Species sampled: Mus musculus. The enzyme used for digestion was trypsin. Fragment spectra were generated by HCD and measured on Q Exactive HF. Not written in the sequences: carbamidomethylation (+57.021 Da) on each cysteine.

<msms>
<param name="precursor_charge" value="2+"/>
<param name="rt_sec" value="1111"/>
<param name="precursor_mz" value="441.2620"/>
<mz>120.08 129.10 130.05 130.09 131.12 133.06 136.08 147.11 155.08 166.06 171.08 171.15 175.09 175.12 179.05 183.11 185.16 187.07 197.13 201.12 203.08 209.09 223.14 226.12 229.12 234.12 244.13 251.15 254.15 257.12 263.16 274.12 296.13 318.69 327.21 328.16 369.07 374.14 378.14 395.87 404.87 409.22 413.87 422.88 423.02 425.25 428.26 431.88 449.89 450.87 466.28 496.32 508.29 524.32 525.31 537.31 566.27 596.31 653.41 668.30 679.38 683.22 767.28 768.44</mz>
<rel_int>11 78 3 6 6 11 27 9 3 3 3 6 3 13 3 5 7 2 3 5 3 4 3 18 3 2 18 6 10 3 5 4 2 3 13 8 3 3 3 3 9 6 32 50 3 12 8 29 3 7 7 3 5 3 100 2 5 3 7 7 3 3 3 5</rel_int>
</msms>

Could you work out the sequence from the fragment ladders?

Neutral precursor mass: 880.509 Da, from m/z 441.2620 at charge 2+.

With water plus a proton (19.018) as the starting point, the y ladder from the C-terminus reads:
y1 175.12: +156.10 = R
y(n) 428.26: +253.14 = possibly P + R
y(n) 525.31: +97.05 = P
y(n) 653.41: +128.10 = K
y(n) 768.44: +115.03 = D
Spacing between the final y ion and MH+: 113.08 = L/I

Together the steps give LDKP<gap 253.14>R, with each open stretch written as its mass. Mass does not tell L from I, so L stands for either.

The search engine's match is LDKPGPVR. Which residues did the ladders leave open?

253.14: GPV, 253.143 by calculation
Calculated mass 880.513 Da; observed 880.509 Da.

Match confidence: 0.98
Peak assignments:
- 175.12: y1
- 201.12: a2
- 229.12: b2
- 254.15: int GPV
- 263.16: y5++
- 318.69: y6-NH3++
- 327.21: y6++
- 428.26: y4
- 508.29: y5-NH3
- 525.31: y5
- 653.41: y6
- 768.44: y7